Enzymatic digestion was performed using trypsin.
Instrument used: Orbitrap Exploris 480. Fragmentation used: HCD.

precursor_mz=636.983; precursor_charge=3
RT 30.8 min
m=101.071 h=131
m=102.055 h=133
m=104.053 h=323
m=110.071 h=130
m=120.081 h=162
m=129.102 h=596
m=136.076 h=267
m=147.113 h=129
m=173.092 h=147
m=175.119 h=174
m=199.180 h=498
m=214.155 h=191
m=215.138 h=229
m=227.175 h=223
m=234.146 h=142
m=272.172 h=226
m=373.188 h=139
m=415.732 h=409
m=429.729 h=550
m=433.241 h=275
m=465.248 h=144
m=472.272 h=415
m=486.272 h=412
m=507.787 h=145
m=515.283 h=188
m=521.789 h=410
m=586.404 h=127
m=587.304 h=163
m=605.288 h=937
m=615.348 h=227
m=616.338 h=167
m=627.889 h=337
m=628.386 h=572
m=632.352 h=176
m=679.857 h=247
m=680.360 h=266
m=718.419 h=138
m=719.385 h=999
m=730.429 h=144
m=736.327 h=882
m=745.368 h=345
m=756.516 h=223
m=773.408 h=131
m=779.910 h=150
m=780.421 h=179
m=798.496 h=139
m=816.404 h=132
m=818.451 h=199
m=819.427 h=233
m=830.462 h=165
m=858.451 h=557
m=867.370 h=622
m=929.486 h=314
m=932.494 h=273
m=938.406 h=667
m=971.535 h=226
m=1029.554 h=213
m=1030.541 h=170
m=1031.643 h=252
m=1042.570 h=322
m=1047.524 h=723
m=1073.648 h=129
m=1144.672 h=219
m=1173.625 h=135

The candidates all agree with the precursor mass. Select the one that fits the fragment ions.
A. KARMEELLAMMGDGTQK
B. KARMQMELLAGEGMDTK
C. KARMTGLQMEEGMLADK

Option A.

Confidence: 99%
Fragment ions: 605.288 [y6+], 736.327 [y7+], 938.406 [y9+], 867.370 [y8+], 129.102 [y1-H2O+], 858.451 [b7+], 429.729 [b7++], 486.272 [b8++], 521.789 [b9++], 745.368 [b6+], 104.053 [imm(M)], 1042.570 [b9+], 433.241 [y4+], 971.535 [b8+], 587.304 [b10++], 373.188 [b6++], 102.055 [imm(E)], 101.071 [imm(Q)], 147.113 [y1+]